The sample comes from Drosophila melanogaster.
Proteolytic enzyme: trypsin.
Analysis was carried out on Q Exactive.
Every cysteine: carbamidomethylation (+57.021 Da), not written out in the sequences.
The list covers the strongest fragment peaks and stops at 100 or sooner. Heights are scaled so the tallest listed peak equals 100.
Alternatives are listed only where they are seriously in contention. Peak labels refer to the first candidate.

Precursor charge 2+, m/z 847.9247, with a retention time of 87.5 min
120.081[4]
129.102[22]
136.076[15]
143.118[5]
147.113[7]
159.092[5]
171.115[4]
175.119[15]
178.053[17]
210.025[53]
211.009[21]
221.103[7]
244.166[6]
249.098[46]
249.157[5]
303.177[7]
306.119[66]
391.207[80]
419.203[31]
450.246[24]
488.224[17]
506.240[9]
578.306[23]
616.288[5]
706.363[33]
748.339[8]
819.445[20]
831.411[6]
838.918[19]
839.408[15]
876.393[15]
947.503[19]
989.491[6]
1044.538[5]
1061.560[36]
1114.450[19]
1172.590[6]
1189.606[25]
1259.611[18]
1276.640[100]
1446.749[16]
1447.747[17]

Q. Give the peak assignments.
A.
175.119,y1
303.177,y2
450.246,y3
578.306,y4
706.363,y5
819.445,y6
947.503,y7
1061.560,y8
1189.606,y9
1276.640,y10
1446.749,y12
249.098,b2
306.119,b3
419.203,b4
506.240,b5
748.339,b7
876.393,b8
989.491,b9
1172.590,y9-NH3
1259.611,y10-NH3
488.224,b5-H2O
616.288,b6-H2O
221.103,a2
391.207,a4
838.918,parent-H2O^2
839.408,parent-NH3^2
120.081,F immonium
1447.747,y12 iso1

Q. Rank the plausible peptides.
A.
1. [Gln->pyro-Glu]-QHGISQNQLQQFQR (very strong)

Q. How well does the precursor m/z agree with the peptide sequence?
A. Error in ppm: +3.8 (calculated m/z 847.9215).

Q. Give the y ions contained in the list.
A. y1, y2, y3, y4, y5, y6, y7, y8, y9, y10 and y12.